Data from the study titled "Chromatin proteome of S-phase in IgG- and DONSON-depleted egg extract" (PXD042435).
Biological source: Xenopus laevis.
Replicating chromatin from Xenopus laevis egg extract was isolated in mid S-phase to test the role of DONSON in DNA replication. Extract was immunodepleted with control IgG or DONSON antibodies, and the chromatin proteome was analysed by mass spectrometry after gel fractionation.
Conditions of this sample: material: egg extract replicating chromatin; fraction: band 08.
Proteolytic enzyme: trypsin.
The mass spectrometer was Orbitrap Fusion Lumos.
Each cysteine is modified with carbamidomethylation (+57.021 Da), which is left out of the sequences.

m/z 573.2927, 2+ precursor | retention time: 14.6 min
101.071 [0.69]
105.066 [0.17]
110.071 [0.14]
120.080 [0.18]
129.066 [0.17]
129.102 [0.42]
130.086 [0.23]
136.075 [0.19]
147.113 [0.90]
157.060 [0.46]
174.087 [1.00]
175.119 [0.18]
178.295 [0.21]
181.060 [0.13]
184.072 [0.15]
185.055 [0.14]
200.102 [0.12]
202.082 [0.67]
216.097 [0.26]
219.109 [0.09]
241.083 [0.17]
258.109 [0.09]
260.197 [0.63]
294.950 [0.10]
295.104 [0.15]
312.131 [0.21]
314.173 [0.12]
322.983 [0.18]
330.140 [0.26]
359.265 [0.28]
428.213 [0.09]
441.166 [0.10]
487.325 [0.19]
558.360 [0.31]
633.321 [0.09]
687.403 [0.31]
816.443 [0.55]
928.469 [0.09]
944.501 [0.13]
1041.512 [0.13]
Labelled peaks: 147.113 [y1]; 260.197 [y2]; 359.265 [y3]; 487.325 [y4]; 558.360 [y5]; 687.403 [y6]; 816.443 [y7]; 944.501 [y8]; 202.082 [b2]; 330.140 [b3]; 129.102 [y1-18]; 130.086 [y1-17]; 184.072 [b2-18]; 185.055 [b2-17]; 312.131 [b3-18]; 174.087 [a2]; 200.102 [internal-AQ]; 216.097 [internal-SQ]; 258.109 [internal-QE]; 428.213 [internal-EAQV]; 101.071 [immonium Q]
Best match: NSQEEAQVLK (confidence 0.99)
Mass error: -1.4 ppm
Bond coverage: 8 of 9
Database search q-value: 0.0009
Protein: C2H2-type domain-containing protein (calcoco2.S, A0A974H054)
Protein positions: 262-271
Neutral mass: 1144.571 Da
Order not shown by the fragments: N1-S2